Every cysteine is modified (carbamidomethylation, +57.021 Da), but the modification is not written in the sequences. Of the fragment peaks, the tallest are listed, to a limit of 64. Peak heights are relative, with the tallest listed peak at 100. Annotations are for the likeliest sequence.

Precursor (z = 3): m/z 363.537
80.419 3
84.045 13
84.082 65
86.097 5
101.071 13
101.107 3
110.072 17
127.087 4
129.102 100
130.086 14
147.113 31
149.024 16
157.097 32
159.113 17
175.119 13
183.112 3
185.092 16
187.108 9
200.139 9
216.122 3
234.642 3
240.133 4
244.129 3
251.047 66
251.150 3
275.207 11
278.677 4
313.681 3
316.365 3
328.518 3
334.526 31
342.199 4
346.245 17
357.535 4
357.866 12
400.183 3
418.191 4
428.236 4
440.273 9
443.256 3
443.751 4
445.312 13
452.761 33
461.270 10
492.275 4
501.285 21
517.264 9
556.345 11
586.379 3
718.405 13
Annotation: 129.102 -> y(1)-H2O+, 84.082 -> immonium K-NH3, 452.761 -> y(8)++, 157.097 -> a(2)+, 147.113 -> y(1)+, 334.526 -> y(9)+++, 501.285 -> y(9)++, 346.245 -> y(3)+, 185.092 -> b(2)+, 130.086 -> y(1)-NH3+, 84.045 -> immonium E-H2O, 718.405 -> y(6)+, 357.866 -> parent-NH3+++, 275.207 -> y(2)+, 461.270 -> y(4)+, 492.275 -> y(9)-H2O++, 443.751 -> y(8)-H2O++, 357.535 -> parent-H2O+++, 443.256 -> y(4)-H2O+, 244.129 -> a(3)+, 101.107 -> immonium K
Candidate: SPSVEKDAKK, almost certain
Formula: C46H81N13O17; Matched intensity: 63%; Bonds covered: 7 of 9; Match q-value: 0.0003

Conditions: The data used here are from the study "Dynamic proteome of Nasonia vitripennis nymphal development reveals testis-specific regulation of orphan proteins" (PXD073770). Organism: Nasonia vitripennis. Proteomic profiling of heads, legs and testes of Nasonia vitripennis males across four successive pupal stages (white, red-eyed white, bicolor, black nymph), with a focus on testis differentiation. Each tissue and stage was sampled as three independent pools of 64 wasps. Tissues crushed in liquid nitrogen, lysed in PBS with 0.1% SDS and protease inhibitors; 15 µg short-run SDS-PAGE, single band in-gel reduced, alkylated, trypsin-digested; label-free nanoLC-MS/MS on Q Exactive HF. Peptides were produced with trypsin as the protease. Acquired on Q Exactive HF.